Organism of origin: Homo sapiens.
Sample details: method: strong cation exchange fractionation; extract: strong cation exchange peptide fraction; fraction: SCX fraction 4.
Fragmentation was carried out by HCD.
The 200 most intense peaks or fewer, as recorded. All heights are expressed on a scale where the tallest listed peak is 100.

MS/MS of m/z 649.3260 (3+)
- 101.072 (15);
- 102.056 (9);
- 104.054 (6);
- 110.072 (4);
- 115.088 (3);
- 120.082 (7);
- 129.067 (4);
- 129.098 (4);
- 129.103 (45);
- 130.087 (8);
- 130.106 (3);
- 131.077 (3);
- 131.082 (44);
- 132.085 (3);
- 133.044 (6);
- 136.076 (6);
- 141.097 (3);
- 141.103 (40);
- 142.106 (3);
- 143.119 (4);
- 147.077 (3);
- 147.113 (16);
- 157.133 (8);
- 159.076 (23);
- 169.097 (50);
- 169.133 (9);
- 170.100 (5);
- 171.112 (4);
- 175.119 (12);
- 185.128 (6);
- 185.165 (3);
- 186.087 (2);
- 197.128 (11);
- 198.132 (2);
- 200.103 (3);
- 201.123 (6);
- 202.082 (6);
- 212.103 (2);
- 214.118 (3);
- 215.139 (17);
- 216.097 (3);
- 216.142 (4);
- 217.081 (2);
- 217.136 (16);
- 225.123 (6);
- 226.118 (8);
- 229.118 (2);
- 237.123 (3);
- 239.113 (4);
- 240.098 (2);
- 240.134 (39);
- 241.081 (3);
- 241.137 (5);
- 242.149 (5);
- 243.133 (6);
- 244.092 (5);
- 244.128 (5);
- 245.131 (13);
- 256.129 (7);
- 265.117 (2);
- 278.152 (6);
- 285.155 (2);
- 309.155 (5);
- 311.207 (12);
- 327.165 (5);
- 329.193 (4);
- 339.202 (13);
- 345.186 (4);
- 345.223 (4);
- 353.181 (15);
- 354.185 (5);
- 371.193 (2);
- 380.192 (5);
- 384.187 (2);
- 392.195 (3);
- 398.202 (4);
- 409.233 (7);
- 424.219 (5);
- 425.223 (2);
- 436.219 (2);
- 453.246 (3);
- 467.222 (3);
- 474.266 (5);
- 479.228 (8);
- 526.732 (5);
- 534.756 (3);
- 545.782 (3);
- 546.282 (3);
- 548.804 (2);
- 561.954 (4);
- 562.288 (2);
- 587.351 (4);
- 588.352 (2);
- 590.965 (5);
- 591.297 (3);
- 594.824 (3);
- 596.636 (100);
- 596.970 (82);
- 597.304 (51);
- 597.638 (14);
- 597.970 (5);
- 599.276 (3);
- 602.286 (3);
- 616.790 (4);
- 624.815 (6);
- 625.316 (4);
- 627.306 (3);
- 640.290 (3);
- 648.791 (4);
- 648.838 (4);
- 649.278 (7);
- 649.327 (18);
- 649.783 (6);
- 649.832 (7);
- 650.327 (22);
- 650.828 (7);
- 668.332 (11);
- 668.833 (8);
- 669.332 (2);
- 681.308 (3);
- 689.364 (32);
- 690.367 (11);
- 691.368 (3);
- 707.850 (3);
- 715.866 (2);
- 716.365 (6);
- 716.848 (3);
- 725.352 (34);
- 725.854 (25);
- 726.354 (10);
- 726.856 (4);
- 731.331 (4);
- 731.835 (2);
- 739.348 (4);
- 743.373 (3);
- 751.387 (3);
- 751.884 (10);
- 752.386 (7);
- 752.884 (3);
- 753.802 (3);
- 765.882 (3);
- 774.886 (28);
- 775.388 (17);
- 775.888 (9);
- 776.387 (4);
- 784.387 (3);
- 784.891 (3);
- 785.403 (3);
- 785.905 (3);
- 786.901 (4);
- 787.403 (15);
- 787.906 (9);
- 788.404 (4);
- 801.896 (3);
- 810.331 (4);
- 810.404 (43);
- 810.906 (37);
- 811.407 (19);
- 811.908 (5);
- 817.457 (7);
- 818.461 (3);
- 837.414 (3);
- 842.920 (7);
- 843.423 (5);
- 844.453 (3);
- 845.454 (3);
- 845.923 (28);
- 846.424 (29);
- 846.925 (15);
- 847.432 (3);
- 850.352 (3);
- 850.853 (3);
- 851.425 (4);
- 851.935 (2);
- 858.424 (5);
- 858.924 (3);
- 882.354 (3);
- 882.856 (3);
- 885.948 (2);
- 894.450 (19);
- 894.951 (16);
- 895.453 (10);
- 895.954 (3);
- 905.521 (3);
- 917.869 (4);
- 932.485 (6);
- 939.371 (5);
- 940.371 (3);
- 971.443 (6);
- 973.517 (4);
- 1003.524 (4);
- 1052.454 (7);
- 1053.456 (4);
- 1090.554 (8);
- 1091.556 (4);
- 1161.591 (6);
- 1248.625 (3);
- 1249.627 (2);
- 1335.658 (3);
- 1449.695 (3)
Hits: {"SAPAAVNSSASADKPLSNMK": 0.99}
Mods: none; Chemical formula: C80H136N24O30S; Calculated mass: 1944.9575 Da; Matched intensity: 59%; Bond coverage: 17 of 19; Protein's organism: Homo sapiens; Observed mass: 1944.956 Da
Interpreted peaks: y_18^3 at 596.64 | y_18^3 13C at 596.97 | y_18^3 13C2 at 597.30 | y_1-H2O at 129.10 | a_2 at 131.08 | y_16^2 at 810.40 | int APA at 240.13 | y_16^2 13C at 810.91 | y_14^2 at 725.35 | y_6 at 689.36 | y_17^2 13C at 846.42 | y_15^2 at 774.89 | y_17^2 at 845.92 | y_14^2 13C at 725.85 | b_2 at 159.08 | y_18^2 at 894.45 | y_16^2 13C2 at 811.41 | precursor^3 at 649.33 | y_15^2 13C at 775.39 | y_1 at 147.11 | y_18^2 13C at 894.95 | y_17^2 13C2 at 846.93 | y_18^3 13C3 at 597.64 | int PAAV at 339.20 | y_6 13C at 690.37 | y_13^2 at 668.33 | y_14^2 13C2 at 726.35 | y_18^2 13C2 at 895.45 | y_15^2 13C2 at 775.89 | y_10 at 1090.55 | y_1-NH3 at 130.09 | y_13^2 13C at 668.83 | y_4 at 479.23 | y_7^2 at 409.23 | y_7 at 817.46 | b_3 at 256.13 | y_12^2 at 624.82 | imm. M at 104.05 | y_2 at 278.15 | y_8 at 932.49 | y_11 at 1161.59 | b_4 at 327.17 | int APA 13C at 241.14 | b_5-H2O at 380.19 | b_4-H2O at 309.16 | y_16^2 13C3 at 811.91 | int AAV at 242.15 | y_10 13C at 1091.56 | b_5 at 398.20 | y_6^2 at 345.19 | y_9 at 1003.52 | y_12^2 13C at 625.32 | y_14^2 13C3 at 726.86 | y_15^2 13C3 at 776.39 | y_12 at 1248.63 | y_18^2 13C3 at 895.95 | int PAAVN at 453.25 | y_17^2 13C3 at 847.43 | y_6 13C2 at 691.37 | y_14 at 1449.70 | y_16-NH3^2 at 801.90 | y_3 at 392.20 | y_7 13C at 818.46 | y_10^2 at 545.78 | y_1-H2O 13C at 130.11 | y_13 at 1335.66 | a_2 13C at 132.09 | y_17-NH3^2 at 837.41 | y_10^2 13C at 546.28 | y_15-H2O^2 at 765.88 | int AVN at 285.16 | y_13^2 13C2 at 669.33 | y_12 13C at 1249.63